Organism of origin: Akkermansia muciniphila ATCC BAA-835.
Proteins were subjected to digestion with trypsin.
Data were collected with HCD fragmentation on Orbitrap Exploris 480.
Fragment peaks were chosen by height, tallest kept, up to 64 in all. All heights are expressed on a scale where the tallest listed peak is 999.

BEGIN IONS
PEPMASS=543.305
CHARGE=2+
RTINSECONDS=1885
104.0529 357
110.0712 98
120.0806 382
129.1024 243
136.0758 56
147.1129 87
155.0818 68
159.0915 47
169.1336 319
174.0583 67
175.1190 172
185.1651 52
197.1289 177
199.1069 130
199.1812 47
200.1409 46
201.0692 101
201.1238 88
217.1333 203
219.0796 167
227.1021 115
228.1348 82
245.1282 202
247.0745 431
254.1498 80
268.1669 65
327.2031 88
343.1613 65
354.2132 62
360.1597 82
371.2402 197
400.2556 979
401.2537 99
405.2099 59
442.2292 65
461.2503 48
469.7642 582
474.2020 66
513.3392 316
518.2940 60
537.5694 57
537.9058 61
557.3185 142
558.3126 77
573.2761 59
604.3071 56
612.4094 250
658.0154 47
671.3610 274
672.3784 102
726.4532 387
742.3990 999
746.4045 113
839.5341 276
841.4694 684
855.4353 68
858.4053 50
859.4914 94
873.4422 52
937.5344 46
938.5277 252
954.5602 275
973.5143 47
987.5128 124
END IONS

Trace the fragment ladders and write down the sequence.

Precursor: m/z 543.305; charge: 2+; neutral mass: 1084.595 Da.

Beginning at water plus a proton (19.018), read the y ions from the C-terminus:
y1 147.1129: +128.0951 = K
y ion 400.2556: +253.1427 = a gap, perhaps P + R
y ion 513.3392: +113.0836 = L/I
y ion 612.4094: +99.0702 = V
y ion 726.4532: +114.0438 = N
y ion 839.5341: +113.0809 = L/I
y ion 954.5602: +115.0261 = D
Interval from the last y ion to the full peptide (MH+): 131.04 = M

b ladder, starting at 1.007 for a proton, read from the N-terminus:
b2 247.0745: +246.0672 = a gap, perhaps D + M
b3 360.1597: +113.0852 = L/I
b4 474.2020: +114.0423 = N
b5 573.2761: +99.0741 = V

Together the steps give MDLNVL<gap 253.1427>K, with each open stretch written as its mass. L = Leu or Ile.

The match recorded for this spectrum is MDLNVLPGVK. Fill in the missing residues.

253.1427: PGV, 253.143 by calculation
Total: 1084.595 Da calculated, 1084.595 Da from the precursor.

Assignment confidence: 0.99
Peak identities: 400.2556 y4+, 247.0745 b2+, 726.4532 y7+, 104.0529 imm M, 513.3392 y5+, 839.5341 y8+, 954.5602 y9+, 612.4094 y6+, 129.1024 y1-H2O+, 219.0796 a2+, 327.2031 int LNV, 147.1129 y1+, 360.1597 b3+, 254.1498 int PGV, 474.2020 b4+, 343.1613 int DLN, 268.1669 int LPG, 442.2292 int DLNV, 573.2761 b5+, 937.5344 y9-NH3+